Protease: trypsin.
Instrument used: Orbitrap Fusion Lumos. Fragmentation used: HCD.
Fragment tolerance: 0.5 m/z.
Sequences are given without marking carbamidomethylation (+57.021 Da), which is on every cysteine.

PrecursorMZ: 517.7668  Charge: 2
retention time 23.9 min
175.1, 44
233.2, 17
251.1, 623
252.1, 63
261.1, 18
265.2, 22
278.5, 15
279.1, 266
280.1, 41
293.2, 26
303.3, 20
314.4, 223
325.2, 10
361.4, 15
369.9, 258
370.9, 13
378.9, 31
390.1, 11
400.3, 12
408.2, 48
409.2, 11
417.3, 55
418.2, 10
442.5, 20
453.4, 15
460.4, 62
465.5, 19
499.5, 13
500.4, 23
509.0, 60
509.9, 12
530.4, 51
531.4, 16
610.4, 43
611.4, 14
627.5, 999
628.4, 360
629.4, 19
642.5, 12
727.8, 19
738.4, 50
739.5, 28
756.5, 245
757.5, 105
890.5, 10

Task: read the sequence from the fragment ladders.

Converting the precursor at m/z 517.7668 (2+) to neutral mass gives 1033.519 Da.

The y series goes from the C-terminus, and its starting value is water plus a proton (19.018):
y1 175.1: +156.1 = R
y2 303.3: +128.2 = K/Q
y3 417.3: +114.0 = N
y4 530.4: +113.1 = L/I
y5 627.5: +97.1 = P
y6 756.5: +129.0 = E
From the last y ion up to MH+: 278.0 = possibly D + Y, or F + M, or M + M(+15.99) (order not shown)

Reading the b ions from the N-terminus, with a proton (1.007) as the start:
b2 279.1: +278.1 = possibly D + Y, or F + M, or M + M(+15.99) (order not shown)
b3 408.2: +129.1 = E

These singly charged ions give only part of the sequence: [gap 278.1]EPLN(K/Q)R. L is written for L/I.

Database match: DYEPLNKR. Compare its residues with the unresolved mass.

278.1: DY, 278.090 by calculation
Its calculated mass is 1033.519 Da, and the precursor gives 1033.519.

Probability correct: 0.99
Interpreted peaks: y1 175.1, y2 303.3, y3 417.3, y4 530.4, y5 627.5, y5^2 314.4, y6 756.5, y6^2 378.9, y7^2 460.4, b2 279.1, b3 408.2, y5-NH3 610.4, y6-H2O 738.4, y6-H2O^2 369.9, a2 251.1, precursor-H2O^2 509.0, b3 iso1 409.2, y3 iso1 418.2, y4 iso1 531.4, y5-NH3 iso1 611.4, y5 iso1 628.4, y6 iso1 757.5